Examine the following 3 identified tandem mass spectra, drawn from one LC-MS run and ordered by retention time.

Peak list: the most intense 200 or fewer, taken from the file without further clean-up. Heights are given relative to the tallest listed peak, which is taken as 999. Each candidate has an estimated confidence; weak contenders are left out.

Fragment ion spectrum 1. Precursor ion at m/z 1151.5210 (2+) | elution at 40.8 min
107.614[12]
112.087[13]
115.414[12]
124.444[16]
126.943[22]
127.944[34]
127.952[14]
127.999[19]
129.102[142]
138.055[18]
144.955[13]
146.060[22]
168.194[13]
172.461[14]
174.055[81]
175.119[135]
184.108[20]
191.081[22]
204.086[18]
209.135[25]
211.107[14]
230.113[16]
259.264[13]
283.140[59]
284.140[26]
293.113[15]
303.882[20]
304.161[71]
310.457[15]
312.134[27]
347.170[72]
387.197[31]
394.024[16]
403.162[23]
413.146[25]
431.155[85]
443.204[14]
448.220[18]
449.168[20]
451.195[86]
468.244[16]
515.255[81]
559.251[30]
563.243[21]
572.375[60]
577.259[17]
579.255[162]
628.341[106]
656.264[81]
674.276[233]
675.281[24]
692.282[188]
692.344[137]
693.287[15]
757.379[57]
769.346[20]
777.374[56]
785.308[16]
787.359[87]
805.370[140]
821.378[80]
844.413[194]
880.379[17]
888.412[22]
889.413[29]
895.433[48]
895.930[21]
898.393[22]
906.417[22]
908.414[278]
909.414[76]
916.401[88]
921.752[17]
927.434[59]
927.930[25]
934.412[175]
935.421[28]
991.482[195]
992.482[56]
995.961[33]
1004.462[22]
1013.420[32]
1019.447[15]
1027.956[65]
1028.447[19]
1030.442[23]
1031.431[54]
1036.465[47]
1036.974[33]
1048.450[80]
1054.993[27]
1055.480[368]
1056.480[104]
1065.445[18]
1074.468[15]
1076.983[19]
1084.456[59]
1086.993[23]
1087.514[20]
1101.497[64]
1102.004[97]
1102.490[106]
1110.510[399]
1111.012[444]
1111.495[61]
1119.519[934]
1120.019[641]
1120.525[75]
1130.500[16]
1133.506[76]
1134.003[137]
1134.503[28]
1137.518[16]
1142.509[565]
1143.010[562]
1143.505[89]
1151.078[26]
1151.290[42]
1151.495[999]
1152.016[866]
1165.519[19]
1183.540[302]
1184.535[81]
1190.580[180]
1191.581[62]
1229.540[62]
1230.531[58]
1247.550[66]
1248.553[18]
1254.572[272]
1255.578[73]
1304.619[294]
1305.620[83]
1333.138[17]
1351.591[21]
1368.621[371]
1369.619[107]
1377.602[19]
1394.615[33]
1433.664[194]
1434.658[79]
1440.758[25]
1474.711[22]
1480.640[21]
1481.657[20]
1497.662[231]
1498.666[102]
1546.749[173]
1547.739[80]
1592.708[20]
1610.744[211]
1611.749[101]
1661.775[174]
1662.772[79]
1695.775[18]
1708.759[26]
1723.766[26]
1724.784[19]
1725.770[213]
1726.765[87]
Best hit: ETW[+31.9898]KDLENAQFSEIQM[+15.9949]ER - 0.90
Modifications: dioxidation on W3 and oxidation on M16 | Chemical formula: C97H148N26O37S | Intensity explained: 68% | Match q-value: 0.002
Peak labels: 175.119 y(1), 304.161 y(2), 451.195 y(3), 579.255 y(4), 692.344 y(5), 821.378 y(6), 908.414 y(7), 1055.480 y(8), 1183.540 y(9), 1254.572 y(10), 1368.621 y(11), 1497.662 y(12), 1610.744 y(13), 1725.770 y(14), 927.434 y(15)++, 1036.465 y(16)++, 1086.993 y(17)++, 449.168 b(3), 577.259 b(4), 692.282 b(5), 805.370 b(6), 934.412 b(7), 1048.450 b(8), 1247.550 b(10), 1394.615 b(11), 1723.766 b(14), 387.197 y(3)-CH4SO, 515.255 y(4)-CH4SO, 628.341 y(5)-CH4SO, 757.379 y(6)-CH4SO, 844.413 y(7)-CH4SO, 991.482 y(8)-CH4SO, 1165.519 y(9)-H2O, 1190.580 y(10)-CH4SO, 1304.619 y(11)-CH4SO, 1351.591 y(11)-NH3, 1433.664 y(12)-CH4SO, 1480.640 y(12)-NH3, 1546.749 y(13)-CH4SO, 1661.775 y(14)-CH4SO, 1708.759 y(14)-NH3, 895.433 y(15)-CH4SO++, 1027.956 y(16)-NH3++, 1054.993 y(17)-CH4SO++, 431.155 b(3)-H2O, 559.251 b(4)-H2O, 674.276 b(5)-H2O, 787.359 b(6)-H2O, 916.401 b(7)-H2O, 1030.442 b(8)-H2O, 1031.431 b(8)-NH3, 1229.540 b(10)-H2O, 1377.602 b(11)-NH3, 777.374 a(6), 906.417 a(7), 1695.775 a(14), 1119.519 precursor-CH4SO++, 1142.509 precursor-H2O++, 347.170 W[+31.9898]K internal, 448.220 TW[+31.9898]K internal, 563.243 TW[+31.9898]KD internal, 112.087 imm. R-NH3, 675.281 b(5)-H2O isotope, 693.287 b(5) isotope, 895.930 y(15)-CH4SO++ isotope, 909.414 y(7) isotope, 927.930 y(15)++ isotope, 935.421 b(7) isotope, 992.482 y(8)-CH4SO isotope, 1036.974 y(16)++ isotope, 1056.480 y(8) isotope, 1120.019 precursor-CH4SO++ isotope, 1120.525 precursor-CH4SO++ 2nd isotope, 1143.010 precursor-H2O++ isotope, 1143.505 precursor-H2O++ 2nd isotope, 1184.535 y(9) isotope, 1191.581 y(10)-CH4SO isotope, 1248.553 b(10) isotope, 1255.578 y(10) isotope, 1305.620 y(11)-CH4SO isotope, 1369.619 y(11) isotope, 1434.658 y(12)-CH4SO isotope, 1498.666 y(12) isotope, 1611.749 y(13) isotope, 1662.772 y(14)-CH4SO isotope, 1724.784 b(14) isotope, 1726.765 y(14) isotope

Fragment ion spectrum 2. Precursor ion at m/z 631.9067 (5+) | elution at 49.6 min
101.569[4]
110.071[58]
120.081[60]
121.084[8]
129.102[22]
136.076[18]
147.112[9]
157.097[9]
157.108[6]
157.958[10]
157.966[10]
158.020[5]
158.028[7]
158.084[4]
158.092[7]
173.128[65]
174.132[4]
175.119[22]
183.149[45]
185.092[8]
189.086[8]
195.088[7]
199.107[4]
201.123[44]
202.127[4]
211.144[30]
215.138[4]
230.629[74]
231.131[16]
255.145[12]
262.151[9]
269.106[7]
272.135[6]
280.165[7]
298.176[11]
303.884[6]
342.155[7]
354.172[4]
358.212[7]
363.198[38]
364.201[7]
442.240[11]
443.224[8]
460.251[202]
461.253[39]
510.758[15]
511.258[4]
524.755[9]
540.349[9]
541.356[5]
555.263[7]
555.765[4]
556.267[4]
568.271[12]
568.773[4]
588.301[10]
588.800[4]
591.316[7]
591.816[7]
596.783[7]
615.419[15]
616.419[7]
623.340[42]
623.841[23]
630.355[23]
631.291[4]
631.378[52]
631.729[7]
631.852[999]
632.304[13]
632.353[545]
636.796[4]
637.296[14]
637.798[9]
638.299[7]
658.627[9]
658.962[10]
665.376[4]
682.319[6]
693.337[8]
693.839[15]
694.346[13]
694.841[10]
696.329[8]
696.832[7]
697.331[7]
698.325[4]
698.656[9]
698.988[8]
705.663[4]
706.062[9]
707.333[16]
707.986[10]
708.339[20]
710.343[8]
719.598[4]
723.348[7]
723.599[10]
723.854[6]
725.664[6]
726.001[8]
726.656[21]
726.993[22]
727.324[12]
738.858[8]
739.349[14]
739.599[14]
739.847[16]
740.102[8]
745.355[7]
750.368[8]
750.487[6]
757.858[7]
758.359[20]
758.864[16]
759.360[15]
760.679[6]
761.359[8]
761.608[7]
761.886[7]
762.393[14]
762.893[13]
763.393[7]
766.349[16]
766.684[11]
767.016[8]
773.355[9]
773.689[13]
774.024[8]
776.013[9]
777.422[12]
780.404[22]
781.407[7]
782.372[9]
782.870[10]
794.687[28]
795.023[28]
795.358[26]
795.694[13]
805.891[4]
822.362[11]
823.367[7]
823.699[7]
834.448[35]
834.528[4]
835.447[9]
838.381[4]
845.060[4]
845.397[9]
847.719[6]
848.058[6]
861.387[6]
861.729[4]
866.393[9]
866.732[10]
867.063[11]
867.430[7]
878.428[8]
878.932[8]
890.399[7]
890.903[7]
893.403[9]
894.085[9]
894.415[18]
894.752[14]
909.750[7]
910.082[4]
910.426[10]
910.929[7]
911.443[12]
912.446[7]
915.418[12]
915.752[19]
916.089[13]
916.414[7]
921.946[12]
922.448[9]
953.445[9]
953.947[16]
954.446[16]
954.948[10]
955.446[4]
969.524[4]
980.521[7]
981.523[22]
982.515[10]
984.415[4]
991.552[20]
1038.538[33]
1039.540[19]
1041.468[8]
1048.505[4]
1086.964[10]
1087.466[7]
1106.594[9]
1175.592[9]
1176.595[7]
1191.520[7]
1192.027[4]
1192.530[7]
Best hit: ISPLFGHLDMHSGAQSGPM[+15.9949]HGFGFGLPTSR via the M+1 peak - 0.95; else ISPLFGHLDMHSGAQSGP[+15.9949]MHGFGFGLPTSR via the M+1 peak - 0.05
Modifications: oxidation on M19 | Chemical formula: C140H208N40O40S2 | Intensity explained: 30% | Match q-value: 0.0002
Peak labels, taking the likeliest candidate: 175.119 y(1), 262.151 y(2), 363.198 y(3), 460.251 y(4), 230.629 y(4)++, 777.422 y(7), 834.448 y(8), 981.523 y(9), 1038.538 y(10), 1175.592 y(11), 588.301 y(11)++, 710.343 y(13)++, 738.858 y(14)++, 782.372 y(15)++, 910.426 y(18)++, 953.947 y(19)++, 725.664 y(21)+++, 866.393 y(25)+++, 915.418 y(26)+++, 201.123 b(2), 298.176 b(3), 980.521 b(9), 861.387 b(25)+++, 157.108 y(1)-H2O, 158.092 y(1)-NH3, 442.240 y(4)-H2O, 443.224 y(4)-NH3, 750.368 y(15)-CH4SO++, 878.428 y(18)-CH4SO++, 921.946 y(19)-CH4SO++, 280.165 b(3)-H2O, 723.348 b(14)-H2O++, 173.128 a(2), 157.097 SP-CO internal, 183.149 PL-CO internal, 185.092 SP internal, 189.086 TS internal, 195.088 GH internal, 199.107 PT internal, 211.144 PL internal, 269.106 MH internal, 342.155 FGH internal, 358.212 PLF internal, 665.376 PLFGHL internal, 110.071 imm. H, 120.081 imm. F, 121.084 imm. F isotope, 174.132 a(2) isotope, 202.127 b(2) isotope, 231.131 y(4)++ isotope, 364.201 y(3) isotope, 461.253 y(4) isotope, 588.800 y(11)++ isotope, 723.854 b(14)-H2O++ isotope, 726.001 y(21)+++ isotope, 782.870 y(15)++ isotope, 835.447 y(8) isotope, 861.729 b(25)+++ isotope, 866.732 y(25)+++ isotope, 867.063 y(25)+++ 2nd isotope, 878.932 y(18)-CH4SO++ isotope, 910.929 y(18)++ isotope, 915.752 y(26)+++ isotope, 916.089 y(26)+++ 2nd isotope, 922.448 y(19)-CH4SO++ isotope, 954.446 y(19)++ isotope, 954.948 y(19)++ 2nd isotope, 955.446 y(19)++ 3rd isotope, 1039.540 y(10) isotope, 1176.595 y(11) isotope

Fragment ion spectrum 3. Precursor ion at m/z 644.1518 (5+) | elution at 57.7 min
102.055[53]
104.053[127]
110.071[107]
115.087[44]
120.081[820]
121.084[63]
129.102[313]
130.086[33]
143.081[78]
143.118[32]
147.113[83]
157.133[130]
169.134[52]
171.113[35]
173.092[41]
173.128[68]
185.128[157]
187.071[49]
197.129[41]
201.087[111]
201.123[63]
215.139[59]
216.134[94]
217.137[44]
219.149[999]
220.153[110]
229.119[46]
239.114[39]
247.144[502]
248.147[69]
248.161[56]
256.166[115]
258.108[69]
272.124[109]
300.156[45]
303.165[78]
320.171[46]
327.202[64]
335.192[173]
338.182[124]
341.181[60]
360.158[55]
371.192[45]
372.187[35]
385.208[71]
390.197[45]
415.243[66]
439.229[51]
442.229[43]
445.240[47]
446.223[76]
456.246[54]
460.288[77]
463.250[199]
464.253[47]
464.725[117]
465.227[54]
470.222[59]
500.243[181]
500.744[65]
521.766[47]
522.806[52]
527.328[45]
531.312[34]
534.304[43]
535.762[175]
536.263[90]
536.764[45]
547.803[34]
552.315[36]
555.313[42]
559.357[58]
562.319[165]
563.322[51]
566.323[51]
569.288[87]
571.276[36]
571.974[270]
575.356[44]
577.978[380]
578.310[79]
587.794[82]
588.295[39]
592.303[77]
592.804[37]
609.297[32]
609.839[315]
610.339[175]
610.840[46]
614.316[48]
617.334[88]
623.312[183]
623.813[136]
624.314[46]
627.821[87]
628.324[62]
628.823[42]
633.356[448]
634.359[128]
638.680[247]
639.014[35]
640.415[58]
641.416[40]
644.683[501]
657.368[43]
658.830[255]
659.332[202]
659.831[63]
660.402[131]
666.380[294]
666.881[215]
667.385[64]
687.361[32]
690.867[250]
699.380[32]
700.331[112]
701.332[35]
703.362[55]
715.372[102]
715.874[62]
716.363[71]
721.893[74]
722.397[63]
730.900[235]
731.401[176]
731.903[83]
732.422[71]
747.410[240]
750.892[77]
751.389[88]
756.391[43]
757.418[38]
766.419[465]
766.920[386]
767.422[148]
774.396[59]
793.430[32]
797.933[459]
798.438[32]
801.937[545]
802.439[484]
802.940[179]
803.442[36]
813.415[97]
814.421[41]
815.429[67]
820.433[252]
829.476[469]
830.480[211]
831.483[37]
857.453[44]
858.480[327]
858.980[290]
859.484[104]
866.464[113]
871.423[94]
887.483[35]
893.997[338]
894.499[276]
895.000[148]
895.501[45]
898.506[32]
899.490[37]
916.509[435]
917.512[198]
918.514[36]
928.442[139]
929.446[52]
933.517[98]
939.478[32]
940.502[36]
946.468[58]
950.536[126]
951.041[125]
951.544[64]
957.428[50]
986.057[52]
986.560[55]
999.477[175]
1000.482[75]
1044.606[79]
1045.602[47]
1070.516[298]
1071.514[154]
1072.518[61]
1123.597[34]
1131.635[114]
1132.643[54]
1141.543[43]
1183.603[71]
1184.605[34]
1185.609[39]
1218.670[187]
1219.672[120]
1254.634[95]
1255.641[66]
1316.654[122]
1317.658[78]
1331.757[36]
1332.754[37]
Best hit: VFPDKEVMLDAALALAAEISSKSPVAVQSTK via the M+1 peak - 0.99
Modifications: none | Chemical formula: C143H239N35O46S | Intensity explained: 70% | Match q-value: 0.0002
Peak labels: 147.113 y(1), 248.161 y(2), 335.192 y(3), 463.250 y(4), 562.319 y(5), 633.356 y(6), 732.422 y(7), 829.476 y(8), 415.243 y(8)++, 916.509 y(9), 1044.606 y(10), 522.806 y(10)++, 1131.635 y(11), 566.323 y(11)++, 1218.670 y(12), 609.839 y(12)++, 1331.757 y(13), 666.380 y(13)++, 730.900 y(14)++, 766.419 y(15)++, 801.937 y(16)++, 858.480 y(17)++, 893.997 y(18)++, 950.536 y(19)++, 986.057 y(20)++, 757.418 y(23)+++, 247.144 b(2), 716.363 b(6), 815.429 b(7), 946.468 b(8), 587.794 b(10)++, 623.312 b(11)++, 1316.654 b(12), 658.830 b(12)++, 715.372 b(13)++, 750.892 b(14)++, 129.102 y(1)-H2O, 130.086 y(1)-NH3, 445.240 y(4)-H2O, 446.223 y(4)-NH3, 898.506 y(9)-H2O, 899.490 y(9)-NH3, 657.368 y(13)-H2O++, 721.893 y(14)-H2O++, 793.430 y(16)-NH3++, 521.766 b(9)-NH3++, 1185.609 b(23)-NH3++, 219.149 a(2), 115.087 AA-CO internal, 143.081 AA internal, 143.118 VA-CO internal, 157.133 AL-CO internal, 169.134 PV-CO internal, 171.113 VA internal, 173.092 AE-CO internal, 173.128 IS-CO internal, 185.128 AL internal, 187.071 DA internal, 197.129 PV internal, 201.087 AE internal, 201.123 IS internal, 216.134 SK internal, 229.119 EV internal, 256.166 AAL internal, 258.108 DAA internal, 272.124 AAE internal, 300.156 LDA internal, 303.165 SSK internal, 327.202 AALA internal, 341.181 PDK internal, 360.158 EVM internal, 371.192 LDAA internal, 385.208 LAAE internal, 390.197 SSKS internal, 470.222 PDKE internal, 569.288 PDKEV internal, 700.331 PDKEVM internal, 102.055 imm. E, 104.053 imm. M, 120.081 imm. F, 121.084 imm. F isotope, 220.153 a(2) isotope, 248.147 b(2) isotope, 464.253 y(4) isotope, 563.322 y(5) isotope, 588.295 b(10)++ isotope, 610.339 y(12)++ isotope, 610.840 y(12)++ 2nd isotope, 623.813 b(11)++ isotope, 624.314 b(11)++ 2nd isotope, 634.359 y(6) isotope, 659.332 b(12)++ isotope, 659.831 b(12)++ 2nd isotope, 666.881 y(13)++ isotope, 667.385 y(13)++ 2nd isotope, 701.332 PDKEVM internal isotope, 715.874 b(13)++ isotope, 722.397 y(14)-H2O++ isotope, 731.401 y(14)++ isotope, 731.903 y(14)++ 2nd isotope, 751.389 b(14)++ isotope, 766.920 y(15)++ isotope, 767.422 y(15)++ 2nd isotope, 802.439 y(16)++ isotope, 802.940 y(16)++ 2nd isotope, 803.442 y(16)++ 3rd isotope, 830.480 y(8) isotope, 831.483 y(8) 2nd isotope, 858.980 y(17)++ isotope, 859.484 y(17)++ 2nd isotope, 894.499 y(18)++ isotope, 895.000 y(18)++ 2nd isotope, 895.501 y(18)++ 3rd isotope, 917.512 y(9) isotope, 918.514 y(9) 2nd isotope, 951.041 y(19)++ isotope, 951.544 y(19)++ 2nd isotope, 986.560 y(20)++ isotope, 1045.602 y(10) isotope, 1132.643 y(11) isotope, 1219.672 y(12) isotope, 1317.658 b(12) isotope, 1332.754 y(13) isotope

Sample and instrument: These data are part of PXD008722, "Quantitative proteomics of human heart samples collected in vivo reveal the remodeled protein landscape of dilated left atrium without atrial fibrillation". The sample derives from Homo sapiens. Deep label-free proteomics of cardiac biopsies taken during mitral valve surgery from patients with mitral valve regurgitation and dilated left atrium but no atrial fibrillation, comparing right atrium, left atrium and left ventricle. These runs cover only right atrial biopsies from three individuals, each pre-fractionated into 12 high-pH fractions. Experimental condition: material: right atrium biopsy; clinical group: mitral valve regurgitation; fraction: 6. The proteins had been digested by trypsin. The spectra come from Q Exactive, and fragmentation was by HCD.